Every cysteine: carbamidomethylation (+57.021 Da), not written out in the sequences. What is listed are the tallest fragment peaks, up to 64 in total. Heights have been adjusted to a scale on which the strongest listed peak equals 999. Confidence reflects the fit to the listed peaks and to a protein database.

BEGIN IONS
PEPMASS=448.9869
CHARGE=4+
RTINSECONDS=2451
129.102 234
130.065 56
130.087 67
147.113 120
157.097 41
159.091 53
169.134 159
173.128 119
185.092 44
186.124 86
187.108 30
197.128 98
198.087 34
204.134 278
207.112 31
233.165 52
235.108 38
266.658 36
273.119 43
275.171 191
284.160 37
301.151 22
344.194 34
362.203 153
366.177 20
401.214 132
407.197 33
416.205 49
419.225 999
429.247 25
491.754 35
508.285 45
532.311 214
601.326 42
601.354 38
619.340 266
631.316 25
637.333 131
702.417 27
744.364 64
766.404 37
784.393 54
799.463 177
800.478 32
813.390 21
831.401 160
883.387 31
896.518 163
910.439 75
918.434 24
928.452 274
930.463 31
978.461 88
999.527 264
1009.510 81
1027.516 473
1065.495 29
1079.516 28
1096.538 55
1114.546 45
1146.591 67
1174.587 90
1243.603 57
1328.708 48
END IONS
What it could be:
* KGDKWESPVFSIGSAGK (confidence 0.99)
Theoretical neutral mass: 1791.9155 Da | Explained intensity: 79% | Bonds covered: 14 of 16 | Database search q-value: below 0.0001 | Protein: DNA ligase (SMACR_00082, A0A8S8ZKB7) | Precursor neutral mass: 1791.918 Da | Stretches of unproven order: K1-G2, W5-E6
Annotation:
| m/z | ion |
|---|---|
| 129.102 | y1-H2O+ |
| 130.087 | y1-NH3+ |
| 147.113 | y1+ |
| 157.097 | internal-SP-CO |
| 159.091 | W immonium |
| 169.134 | internal-PV-CO |
| 185.092 | internal-SP |
| 186.124 | b2+ |
| 187.108 | y2-NH3+ |
| 197.128 | internal-PV |
| 204.134 | y2+ |
| 207.112 | internal-FS-CO |
| 235.108 | internal-FS |
| 266.658 | y6++ |
| 273.119 | internal-GSAG |
| 275.171 | y3+ |
| 284.160 | internal-SPV |
| 301.151 | b3+ |
| 344.194 | y4-H2O+ |
| 362.203 | y4+ |
| 401.214 | y5-H2O+ |
| 407.197 | b7-H2O++ |
| 416.205 | b7++ |
| 419.225 | y5+ |
| 429.247 | b4+ |
| 532.311 | y6+ |
| 601.326 | y7-H2O+ |
| 619.340 | y7+ |
| 631.316 | b11++ |
| 744.364 | b6+ |
| 766.404 | y8+ |
| 813.390 | b7-H2O+ |
| 831.401 | b7+ |
| 910.439 | b8-H2O+ |
| 928.452 | b8+ |
| 999.527 | a9+ |
| 1009.510 | b9-H2O+ |
| 1027.516 | b9+ |
| 1146.591 | a10+ |
| 1174.587 | b10+ |
| 1243.603 | b11-H2O+ |

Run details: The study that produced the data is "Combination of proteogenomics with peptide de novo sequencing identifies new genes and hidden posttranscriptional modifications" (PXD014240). Sample species: Sordaria macrospora. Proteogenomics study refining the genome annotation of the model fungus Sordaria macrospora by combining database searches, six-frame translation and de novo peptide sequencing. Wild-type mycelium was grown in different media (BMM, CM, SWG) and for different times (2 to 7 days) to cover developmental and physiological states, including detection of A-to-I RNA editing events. The sample: strain: R19027 (wild type); genotype: wild type; genome: PRJNA391581; material: mycelium; time: 7 days; medium: BMM liquid medium; method: trypsin digestion, pH 8. Protease: trypsin.